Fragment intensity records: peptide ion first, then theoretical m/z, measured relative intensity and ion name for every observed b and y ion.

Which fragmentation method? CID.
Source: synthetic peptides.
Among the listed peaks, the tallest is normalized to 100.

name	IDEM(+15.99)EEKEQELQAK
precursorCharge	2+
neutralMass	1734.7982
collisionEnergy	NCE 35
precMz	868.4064
	[1589.700,6] (b13)
	[1518.663,9] (b12)
	[1390.604,10] (b11)
	[1277.520,11] (b10)
	[1231.616,15] (y10)
	[1148.478,7] (b9)
	[1102.574,22] (y9)
	[1020.419,12] (b8)
	[973.531,27] (y8)
	[891.376,3] (b7)
	[845.436,25] (y7)
	[811.864,6] (y13++)
	[795.354,5] (b13++)
	[763.281,11] (b6)
	[759.835,4] (b12++)
	[754.351,100] (y12++)
	[716.394,17] (y6)
	[695.806,5] (b11++)
	[689.830,21] (y11++)
	[639.264,4] (b10++)
	[634.239,5] (b5)
	[616.312,4] (y10++)
	[588.335,10] (y5)
	[574.742,2] (b9++)
	[551.791,1] (y9++)
	[505.196,2] (b4)
	[487.269,2] (y8++)
	[459.293,16] (y4)
	[358.161,2] (b3)
	[346.208,8] (y3)

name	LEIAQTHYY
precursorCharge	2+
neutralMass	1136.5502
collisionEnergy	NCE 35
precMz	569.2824
	[1024.473,4] (y8)
	[956.484,7] (b8)
	[895.431,100] (y7)
	[793.420,9] (b7)
	[782.347,61] (y6)
	[711.310,25] (y5)
	[656.361,3] (b6)
	[583.251,21] (y4)
	[555.314,10] (b5)
	[512.740,2] (y8++)
	[482.203,10] (y3)
	[478.745,8] (b8++)
	[448.219,17] (y7++)
	[427.255,10] (b4)
	[356.218,17] (b3)
	[345.145,7] (y2)
	[243.134,63] (b2)
	[182.081,2] (y1)

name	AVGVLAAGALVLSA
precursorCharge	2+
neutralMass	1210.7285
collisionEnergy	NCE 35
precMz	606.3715
	[1122.688,10] (b13)
	[1035.656,95] (b12)
	[984.609,5] (y11)
	[922.572,90] (b11)
	[885.540,5] (y10)
	[823.504,55] (b10)
	[772.456,5] (y9)
	[710.420,26] (b9)
	[701.419,57] (y8)
	[639.382,2] (b8)
	[630.382,74] (y7)
	[582.361,100] (b7)
	[573.361,10] (y6)
	[511.324,55] (b6)
	[502.324,19] (y5)
	[389.239,31] (y4)
	[327.203,5] (b4)
	[290.171,24] (y3)
	[228.134,5] (b3)
	[177.087,17] (y2)

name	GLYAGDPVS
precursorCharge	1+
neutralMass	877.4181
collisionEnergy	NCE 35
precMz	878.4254
	[773.383,100] (b8)
	[708.320,28] (y7)
	[674.314,2] (b7)
	[577.262,44] (b6)
	[545.257,13] (y6)
	[474.219,7] (y5)
	[462.235,2] (b5)
	[417.198,3] (y4)
	[405.213,4] (b4)
	[334.176,5] (b3)
	[302.171,10] (y3)

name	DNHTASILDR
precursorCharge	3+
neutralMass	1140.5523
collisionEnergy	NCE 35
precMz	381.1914
	[739.337,8] (b7)
	[626.253,14] (b6)
	[603.346,5] (y5)
	[539.221,10] (b5)
	[516.314,9] (y4)
	[456.749,1] (y8++)
	[426.714,13] (b8++)
	[403.230,100] (y3)
	[370.172,31] (b7++)
	[367.136,1] (b3)
	[337.695,1] (y6++)
	[313.630,7] (b6++)
	[302.177,11] (y5++)
	[290.146,27] (y2)
	[270.114,4] (b5++)
	[258.661,15] (y4++)
	[202.119,17] (y3++)
	[175.119,2] (y1)

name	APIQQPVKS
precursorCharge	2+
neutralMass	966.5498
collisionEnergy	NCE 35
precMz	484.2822
	[896.520,2] (y8)
	[862.515,2] (b8)
	[799.467,21] (y7)
	[734.420,72] (b7)
	[686.383,21] (y6)
	[635.351,3] (b6)
	[558.325,10] (y5)
	[538.298,24] (b5)
	[448.764,100] (y8++)
	[431.761,8] (b8++)
	[430.266,25] (y4)
	[410.240,12] (b4)
	[400.237,13] (y7++)
	[343.695,2] (y6++)
	[282.181,5] (b3)
	[234.145,19] (y2)
	[169.097,7] (b2)